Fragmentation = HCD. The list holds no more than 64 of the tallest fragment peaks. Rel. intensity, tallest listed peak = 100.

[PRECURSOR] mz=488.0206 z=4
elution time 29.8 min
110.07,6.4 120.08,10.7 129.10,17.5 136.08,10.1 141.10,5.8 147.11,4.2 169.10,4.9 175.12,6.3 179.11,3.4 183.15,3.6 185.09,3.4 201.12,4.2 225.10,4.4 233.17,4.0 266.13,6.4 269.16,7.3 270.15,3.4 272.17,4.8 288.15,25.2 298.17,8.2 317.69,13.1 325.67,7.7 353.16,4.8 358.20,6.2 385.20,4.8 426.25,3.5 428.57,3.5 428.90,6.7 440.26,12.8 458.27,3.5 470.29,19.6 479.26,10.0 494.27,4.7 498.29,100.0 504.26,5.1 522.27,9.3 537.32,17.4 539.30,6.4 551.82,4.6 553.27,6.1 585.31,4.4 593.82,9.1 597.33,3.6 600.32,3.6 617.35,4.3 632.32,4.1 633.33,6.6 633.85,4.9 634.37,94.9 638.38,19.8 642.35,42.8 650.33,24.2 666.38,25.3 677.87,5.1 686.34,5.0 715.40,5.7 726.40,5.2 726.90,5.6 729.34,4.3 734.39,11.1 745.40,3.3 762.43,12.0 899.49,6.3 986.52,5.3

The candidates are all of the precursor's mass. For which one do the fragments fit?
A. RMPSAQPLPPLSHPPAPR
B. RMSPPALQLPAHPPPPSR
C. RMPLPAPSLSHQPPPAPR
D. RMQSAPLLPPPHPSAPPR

C fits best.

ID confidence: 99%
Labelled peaks: 110.07 is immonium H | 141.10 is PA-CO internal | 169.10 is PA internal | 175.12 is y1 | 185.09 is PS internal | 201.12 is SL internal | 225.10 is SH internal | 266.13 is HQ internal | 269.16 is y5^2 | 272.17 is y2 | 288.15 is b2 | 298.17 is b5^2 | 317.69 is y6^2 | 353.16 is SHQ internal | 385.20 is b3 | 428.57 is y12^3 | 440.26 is y4 | 470.29 is a4 | 498.29 is b4 | 522.27 is PSLSH internal | 537.32 is y5 | 585.31 is b11-H2O^2 | 593.82 is y11^2 | 617.35 is y6-NH3 | 634.37 is y6 | 638.38 is a6 | 642.35 is y12^2 | 650.33 is PSLSHQ internal | 666.38 is b6 | 677.87 is y13^2 | 726.40 is y14^2 | 726.90 is y14^2 isotope | 745.40 is y7-NH3 | 762.43 is y7 | 899.49 is y8 | 986.52 is y9